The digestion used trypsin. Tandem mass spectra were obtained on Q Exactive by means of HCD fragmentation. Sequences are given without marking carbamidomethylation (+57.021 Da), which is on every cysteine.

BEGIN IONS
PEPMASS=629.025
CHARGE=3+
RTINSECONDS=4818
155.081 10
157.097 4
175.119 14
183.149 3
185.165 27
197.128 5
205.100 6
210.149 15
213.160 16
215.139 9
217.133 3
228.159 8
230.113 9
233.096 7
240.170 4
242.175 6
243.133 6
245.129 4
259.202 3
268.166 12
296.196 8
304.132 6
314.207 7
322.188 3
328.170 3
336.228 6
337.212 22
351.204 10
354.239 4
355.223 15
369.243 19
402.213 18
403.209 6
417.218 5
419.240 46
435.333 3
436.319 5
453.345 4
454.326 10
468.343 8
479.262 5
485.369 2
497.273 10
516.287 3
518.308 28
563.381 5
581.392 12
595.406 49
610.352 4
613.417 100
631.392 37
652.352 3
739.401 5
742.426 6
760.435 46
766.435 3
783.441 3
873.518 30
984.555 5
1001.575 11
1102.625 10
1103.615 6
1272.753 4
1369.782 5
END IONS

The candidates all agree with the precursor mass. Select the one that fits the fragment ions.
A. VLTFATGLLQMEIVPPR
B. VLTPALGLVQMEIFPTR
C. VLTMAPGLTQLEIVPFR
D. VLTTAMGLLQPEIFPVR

C
Count of matched b and y ions: 3 for A, 3 for B, 14 for C and 6 for D.

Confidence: 99%
Peak annotations:
155.081 PG internal
175.119 y1
185.165 a2
197.128 VP internal
205.100 TM-CO internal
213.160 b2
215.139 LT internal
217.133 PF-CO internal
230.113 TQ internal
233.096 TM internal
243.133 LE internal
245.129 PF internal
268.166 PGL internal
296.196 b3-H2O
304.132 TMA internal
314.207 b3
322.188 y2
402.213 y3-NH3
417.218 LTMA internal
419.240 y3
497.273 PGLTQ internal
516.287 b5
518.308 y4
610.352 PGLTQL internal
631.392 y5
652.352 b7-H2O
742.426 y6-H2O
760.435 y6
783.441 b8
873.518 y7
984.555 y8-NH3
1001.575 y8
1102.625 y9
1369.782 y12